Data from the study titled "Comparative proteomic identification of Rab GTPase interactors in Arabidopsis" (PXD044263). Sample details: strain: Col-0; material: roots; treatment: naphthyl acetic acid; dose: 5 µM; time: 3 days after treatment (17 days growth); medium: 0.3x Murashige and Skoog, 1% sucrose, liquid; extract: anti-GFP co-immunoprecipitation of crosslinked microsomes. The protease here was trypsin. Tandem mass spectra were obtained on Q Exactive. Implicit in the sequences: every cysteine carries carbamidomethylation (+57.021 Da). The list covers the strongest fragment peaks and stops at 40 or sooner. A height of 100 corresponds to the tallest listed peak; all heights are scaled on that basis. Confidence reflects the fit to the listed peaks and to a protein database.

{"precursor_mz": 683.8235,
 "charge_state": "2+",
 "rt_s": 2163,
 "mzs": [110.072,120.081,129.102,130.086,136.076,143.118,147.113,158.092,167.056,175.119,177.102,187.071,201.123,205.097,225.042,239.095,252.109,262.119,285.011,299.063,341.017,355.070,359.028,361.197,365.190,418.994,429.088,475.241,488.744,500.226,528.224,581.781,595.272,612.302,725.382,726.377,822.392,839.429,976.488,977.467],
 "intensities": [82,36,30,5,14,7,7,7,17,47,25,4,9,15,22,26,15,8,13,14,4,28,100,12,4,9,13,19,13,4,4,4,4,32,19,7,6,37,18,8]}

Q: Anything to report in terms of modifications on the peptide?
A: Modifications to report: none.

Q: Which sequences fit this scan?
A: GFGEHNLHNWR (99%)

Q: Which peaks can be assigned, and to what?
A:
m/z 175.119: y1
m/z 361.197: y2
m/z 475.241: y3
m/z 612.302: y4
m/z 725.382: y5
m/z 839.429: y6
m/z 976.488: y7
m/z 488.744: y7++
m/z 581.781: y9++
m/z 205.097: b2
m/z 262.119: b3
m/z 528.224: b5
m/z 158.092: y1-NH3
m/z 595.272: y4-NH3
m/z 822.392: y6-NH3
m/z 177.102: a2
m/z 500.226: a5
m/z 187.071: int. GE
m/z 252.109: int. HN
m/z 110.072: imm H
m/z 120.081: imm F

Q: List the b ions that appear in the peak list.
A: b2, b3 and b5.

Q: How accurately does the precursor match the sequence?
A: Against the calculated m/z of 683.8236, the error is -0.2 ppm.

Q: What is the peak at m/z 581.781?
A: m/z 581.781: y9++, the last 9 residues (GEHNLHNWR), charge 2+.

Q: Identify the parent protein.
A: ceramide glucosyltransferase (AT9943_LOCUS7168, A0A7G2EAA4), residues 94 to 104 (other genes whose proteins hold it: 2).